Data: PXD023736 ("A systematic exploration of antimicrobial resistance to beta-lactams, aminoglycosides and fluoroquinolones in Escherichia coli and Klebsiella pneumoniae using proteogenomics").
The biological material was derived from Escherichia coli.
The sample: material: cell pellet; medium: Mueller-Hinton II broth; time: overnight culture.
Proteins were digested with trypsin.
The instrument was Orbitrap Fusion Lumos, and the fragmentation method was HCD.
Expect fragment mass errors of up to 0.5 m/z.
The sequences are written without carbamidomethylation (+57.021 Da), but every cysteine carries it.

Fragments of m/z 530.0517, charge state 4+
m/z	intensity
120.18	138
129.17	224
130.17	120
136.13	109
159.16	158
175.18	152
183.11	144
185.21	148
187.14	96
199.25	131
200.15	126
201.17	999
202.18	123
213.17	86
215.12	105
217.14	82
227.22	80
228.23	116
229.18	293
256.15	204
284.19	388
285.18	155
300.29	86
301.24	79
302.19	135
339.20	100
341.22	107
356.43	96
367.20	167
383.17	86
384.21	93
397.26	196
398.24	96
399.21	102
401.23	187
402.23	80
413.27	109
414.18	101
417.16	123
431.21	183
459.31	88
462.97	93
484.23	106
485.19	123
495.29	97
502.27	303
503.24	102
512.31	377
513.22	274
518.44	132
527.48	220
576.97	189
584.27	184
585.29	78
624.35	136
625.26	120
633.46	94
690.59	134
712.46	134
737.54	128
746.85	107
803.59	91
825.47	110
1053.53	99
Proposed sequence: DIPWLLNIVEVLKGNEHK (confidence 99%)
Chemical formula: C98H157N25O27
Theoretical neutral mass: 2116.1681 Da
Backbone bonds with an ion: 12 of 17
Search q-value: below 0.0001
Protein: Formate dehydrogenase, nitrate-inducible, cytochrome b556(Fdn) subunit (fdnI, P0AEK8)
Protein's organism: Escherichia coli
Ions assigned: y2+ = 284.19; y3+ = 413.27; y5+ = 584.27; y6+ = 712.46; y7+ = 825.47; y8++ = 462.97; y9+ = 1053.53; y9++ = 527.48; y10++ = 576.97; y11++ = 633.46; y12++ = 690.59; y14++ = 803.59; b2+ = 229.18; b4+ = 512.31; y1-H2O+ = 129.17; a2+ = 201.17; imm(W) = 159.16; y5+ M+1 = 585.29